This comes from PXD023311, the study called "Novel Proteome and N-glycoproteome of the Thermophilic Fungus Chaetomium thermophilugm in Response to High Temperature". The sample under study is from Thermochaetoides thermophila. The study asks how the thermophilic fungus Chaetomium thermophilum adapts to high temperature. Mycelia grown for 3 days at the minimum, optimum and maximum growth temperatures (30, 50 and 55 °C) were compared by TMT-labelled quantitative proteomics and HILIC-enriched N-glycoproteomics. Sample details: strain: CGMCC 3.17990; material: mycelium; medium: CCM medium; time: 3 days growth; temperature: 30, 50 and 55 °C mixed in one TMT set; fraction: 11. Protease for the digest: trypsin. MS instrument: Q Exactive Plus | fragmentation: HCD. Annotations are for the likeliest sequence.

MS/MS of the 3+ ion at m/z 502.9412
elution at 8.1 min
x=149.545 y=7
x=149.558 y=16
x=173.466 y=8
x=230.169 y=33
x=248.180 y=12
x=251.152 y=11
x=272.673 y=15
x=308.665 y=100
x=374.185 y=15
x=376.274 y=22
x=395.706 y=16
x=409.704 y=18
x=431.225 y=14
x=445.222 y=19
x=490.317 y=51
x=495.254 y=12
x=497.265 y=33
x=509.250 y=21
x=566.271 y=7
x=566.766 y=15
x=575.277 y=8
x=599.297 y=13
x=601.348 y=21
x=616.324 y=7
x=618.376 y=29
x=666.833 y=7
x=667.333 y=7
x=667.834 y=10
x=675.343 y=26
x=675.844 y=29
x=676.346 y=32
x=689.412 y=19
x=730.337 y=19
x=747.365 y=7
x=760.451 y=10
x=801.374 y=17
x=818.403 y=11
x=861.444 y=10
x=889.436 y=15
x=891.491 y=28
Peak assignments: {"376.274": "y1", "490.317": "y2", "618.376": "y3", "689.412": "y4", "760.451": "y5", "891.491": "y6", "251.152": "b2 2+", "616.324": "b3", "308.665": "b3 2+", "747.365": "b4", "374.185": "b4 2+", "818.403": "b5", "409.704": "b5 2+", "889.436": "b6", "445.222": "b6 2+", "509.250": "b7 2+", "566.271": "b8 2+", "601.348": "y3-NH3", "599.297": "b3-NH3", "730.337": "b4-NH3", "801.374": "b5-NH3", "861.444": "a6", "497.265": "p-NH3 3+", "230.169": "tag ion"}
Interpretation: [TMT6plex]-RDDMAAQNK[TMT6plex]
Certainty: 0.99
Chemical formula: C56[13C]8H109N17[15N]2O20S; Theoretical neutral mass: 1505.8026 Da; Precursor mass error: -0.6 ppm; Share of listed intensity explained: 70%; Bonds covered: 7 of 8; Protein match: Protein MLP1 homolog (MLP1, G0SA56); Position in protein: 1175-1183; Taxon: Chaetomium thermophilum; Measured neutral mass: 1505.802 Da; Stretches of unproven order: R1-D2